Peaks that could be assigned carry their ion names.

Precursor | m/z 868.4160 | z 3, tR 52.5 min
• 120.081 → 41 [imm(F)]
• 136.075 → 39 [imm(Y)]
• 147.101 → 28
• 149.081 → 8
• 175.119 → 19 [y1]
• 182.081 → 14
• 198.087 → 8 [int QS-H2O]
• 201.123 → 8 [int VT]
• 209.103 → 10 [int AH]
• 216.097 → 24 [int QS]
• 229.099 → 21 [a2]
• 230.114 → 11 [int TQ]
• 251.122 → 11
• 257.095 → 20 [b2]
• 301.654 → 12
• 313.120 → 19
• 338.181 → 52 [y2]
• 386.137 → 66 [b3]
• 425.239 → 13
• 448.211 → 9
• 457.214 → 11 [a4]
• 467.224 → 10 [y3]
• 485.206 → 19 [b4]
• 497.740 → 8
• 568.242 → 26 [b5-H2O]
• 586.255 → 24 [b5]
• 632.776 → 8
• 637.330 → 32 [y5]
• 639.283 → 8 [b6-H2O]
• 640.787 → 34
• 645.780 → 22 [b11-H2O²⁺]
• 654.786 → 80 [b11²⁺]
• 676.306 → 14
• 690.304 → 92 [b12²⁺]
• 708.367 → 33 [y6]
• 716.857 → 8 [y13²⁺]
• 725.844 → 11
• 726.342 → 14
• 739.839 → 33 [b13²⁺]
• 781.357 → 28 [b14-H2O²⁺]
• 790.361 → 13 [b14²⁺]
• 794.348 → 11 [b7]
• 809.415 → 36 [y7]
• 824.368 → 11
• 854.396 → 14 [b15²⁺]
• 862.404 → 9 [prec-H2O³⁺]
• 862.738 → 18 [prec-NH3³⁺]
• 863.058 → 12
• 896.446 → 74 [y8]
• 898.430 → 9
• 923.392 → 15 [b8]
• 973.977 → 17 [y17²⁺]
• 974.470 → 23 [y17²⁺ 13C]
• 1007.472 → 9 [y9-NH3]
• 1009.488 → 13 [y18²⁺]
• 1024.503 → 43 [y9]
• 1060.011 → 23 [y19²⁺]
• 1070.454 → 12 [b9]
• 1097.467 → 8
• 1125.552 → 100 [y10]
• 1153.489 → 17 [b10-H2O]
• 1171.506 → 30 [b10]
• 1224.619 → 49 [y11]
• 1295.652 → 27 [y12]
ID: C(pyrocam)LEVTAHEFTHAVTQSTAGLEYR (fair)
Precursor neutral mass: 2602.226 Da

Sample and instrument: The peptides result from digestion with trypsin. Data were collected with HCD fragmentation on Q Exactive HF.